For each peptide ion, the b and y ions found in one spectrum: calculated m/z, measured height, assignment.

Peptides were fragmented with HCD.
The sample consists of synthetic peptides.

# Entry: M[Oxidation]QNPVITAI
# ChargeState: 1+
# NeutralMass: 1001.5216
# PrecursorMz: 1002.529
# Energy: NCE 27
203.139   1 <y2+>;
276.101   62 <b2+>;
304.187   2 <y3+>;
390.144   97 <b3+>;
417.271   3 <y4+>;
487.197   13 <b4+>;
586.265   100 <b5+>;
613.392   50 <y6+>;
699.349   63 <b6+>;
727.435   4 <y7+>;
800.397   26 <b7+>;
871.434   21 <b8+>
END

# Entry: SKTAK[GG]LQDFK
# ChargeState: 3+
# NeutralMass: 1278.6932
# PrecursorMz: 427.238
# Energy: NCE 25
147.113   19 <y1+>;
216.134   38 <b2+>;
269.137   3 <y4++>;
294.181   100 <y2+>;
315.682   25 <b5++>;
317.182   6 <b3+>;
325.679   6 <y5++>;
372.224   13 <b6++>;
388.219   16 <b4+>;
409.208   41 <y3+>;
436.253   6 <b7++>;
446.748   16 <y6++>;
482.267   10 <y7++>;
493.767   11 <b8++>;
532.790   29 <y8++>;
537.267   59 <y4+>;
596.838   8 <y9++>;
630.357   24 <b5+>;
650.351   71 <y5+>;
743.441   11 <b6+>;
892.489   8 <y6+>
END

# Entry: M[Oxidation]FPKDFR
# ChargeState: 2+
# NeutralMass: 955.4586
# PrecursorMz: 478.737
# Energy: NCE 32
175.119   7 <y1+>;
283.158   1 <y4++>;
295.111   7 <b2+>;
322.187   85 <y2+>;
331.685   37 <y5++>;
392.164   1 <b3+>;
405.219   5 <y6++>;
437.214   8 <y3+>;
565.309   9 <y4+>;
635.286   11 <b5+>;
662.362   100 <y5+>;
809.430   6 <y6+>
END

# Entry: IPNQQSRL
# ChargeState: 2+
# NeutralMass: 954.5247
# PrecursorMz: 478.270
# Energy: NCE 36
132.102   1 <y1+>;
211.144   4 <b2+>;
288.203   4 <y2+>;
375.235   18 <y3+>;
421.728   53 <y7++>;
503.294   21 <y4+>;
631.352   44 <y5+>;
745.395   100 <y6+>;
842.448   56 <y7+>
END

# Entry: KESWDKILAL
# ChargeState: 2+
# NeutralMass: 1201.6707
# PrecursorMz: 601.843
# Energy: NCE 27
132.102   19 <y1+>;
203.139   71 <y2+>;
258.145   14 <b2+>;
316.223   19 <y3+>;
345.177   14 <b3+>;
444.235   29 <b7++>;
500.777   81 <b8++>;
531.256   14 <b4+>;
536.295   100 <b9++>;
557.402   14 <y5+>;
646.283   38 <b5+>;
672.429   19 <y6+>;
774.378   33 <b6+>;
858.508   10 <y7+>;
887.462   67 <b7+>;
945.540   48 <y8+>;
1000.546   62 <b8+>;
1071.583   14 <b9+>;
1074.583   33 <y9+>
END

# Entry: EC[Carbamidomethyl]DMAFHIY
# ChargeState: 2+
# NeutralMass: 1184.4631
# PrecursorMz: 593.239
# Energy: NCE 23
182.081   25 <y1+>;
290.081   19 <b2+>;
295.165   10 <y2+>;
391.189   2 <y6++>;
405.107   8 <b3+>;
432.224   33 <y3+>;
446.160   9 <b7++>;
448.702   2 <y7++>;
502.702   10 <b8++>;
528.718   14 <y8++>;
536.148   2 <b4+>;
579.293   65 <y4+>;
607.185   3 <b5+>;
650.330   100 <y5+>;
754.253   2 <b6+>;
781.370   23 <y6+>;
891.312   5 <b7+>;
896.397   51 <y7+>;
1056.428   2 <y8+>
END

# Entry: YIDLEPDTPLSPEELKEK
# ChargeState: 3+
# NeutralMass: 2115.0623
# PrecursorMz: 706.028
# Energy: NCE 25
147.113   2 <y1+>;
276.155   2 <y2+>;
277.155   38 <b2+>;
392.182   32 <b3+>;
404.250   2 <y3+>;
436.740   10 <y7++>;
480.256   6 <y8++>;
505.266   6 <b4+>;
517.334   2 <y4+>;
585.324   11 <y10++>;
634.308   12 <b5+>;
635.848   12 <y11++>;
646.377   1 <y5+>;
693.362   2 <y12++>;
741.888   100 <y13++>;
806.409   15 <y14++>;
862.951   11 <y15++>;
872.472   12 <y7+>;
920.465   76 <y16++>;
920.964   68 <b16++>;
947.436   3 <b8+>;
959.504   8 <y8+>;
977.007   5 <y17++>;
1072.589   1 <y9+>;
1169.641   10 <y10+>;
1270.689   2 <y11+>;
1482.769   4 <y13+>
END